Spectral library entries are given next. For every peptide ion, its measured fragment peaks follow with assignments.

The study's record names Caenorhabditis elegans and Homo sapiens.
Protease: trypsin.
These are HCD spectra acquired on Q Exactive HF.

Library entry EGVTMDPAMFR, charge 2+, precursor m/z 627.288
m/z: 101.071 h: 12
m/z: 102.055 h: 5 ion: a(1)
m/z: 104.053 h: 11 ion: imm M
m/z: 110.072 h: 9
m/z: 120.081 h: 12 ion: imm F
m/z: 129.103 h: 11 ion: int GV-CO
m/z: 130.087 h: 5
m/z: 134.027 h: 3
m/z: 136.076 h: 14
m/z: 141.102 h: 5 ion: int PA-CO
m/z: 147.113 h: 10
m/z: 157.097 h: 7 ion: int GV
m/z: 157.133 h: 3
m/z: 159.076 h: 5 ion: a(2)
m/z: 159.092 h: 4
m/z: 169.061 h: 9 ion: b(2)-H2O
m/z: 169.097 h: 9 ion: int PA
m/z: 171.112 h: 3
m/z: 173.128 h: 6 ion: int VT-CO
m/z: 175.119 h: 16 ion: y(1)
m/z: 183.113 h: 4 ion: int VT-H2O
m/z: 183.149 h: 7
m/z: 185.129 h: 4
m/z: 187.071 h: 29 ion: b(2)
m/z: 199.181 h: 3
m/z: 200.139 h: 5
m/z: 201.123 h: 8 ion: int VT
m/z: 205.100 h: 8 ion: int TM-CO
m/z: 220.046 h: 4
m/z: 233.096 h: 4 ion: int TM
m/z: 234.145 h: 4
m/z: 240.134 h: 16
m/z: 244.166 h: 5
m/z: 251.151 h: 5
m/z: 258.145 h: 10 ion: a(3)
m/z: 265.067 h: 7
m/z: 268.130 h: 6 ion: b(3)-H2O
m/z: 286.140 h: 5 ion: b(3)
m/z: 288.203 h: 8
m/z: 293.061 h: 3
m/z: 311.162 h: 5 ion: y(5)++
m/z: 322.188 h: 4 ion: y(2)
m/z: 348.121 h: 7 ion: int TMD
m/z: 350.219 h: 6
m/z: 351.166 h: 14
m/z: 369.177 h: 17 ion: b(4)-H2O
m/z: 373.211 h: 5
m/z: 469.228 h: 3
m/z: 471.749 h: 3
m/z: 519.293 h: 6
m/z: 524.264 h: 3 ion: y(4)
m/z: 562.248 h: 3
m/z: 570.811 h: 4
m/z: 604.289 h: 4 ion: y(5)-NH3
m/z: 621.318 h: 100 ion: y(5)
m/z: 645.354 h: 4
m/z: 736.345 h: 14 ion: y(6)
m/z: 792.387 h: 4
m/z: 831.441 h: 4
m/z: 832.441 h: 7
m/z: 867.385 h: 10 ion: y(7)
m/z: 960.496 h: 3
m/z: 968.435 h: 16 ion: y(8)
m/z: 1043.555 h: 3
Probability: 99%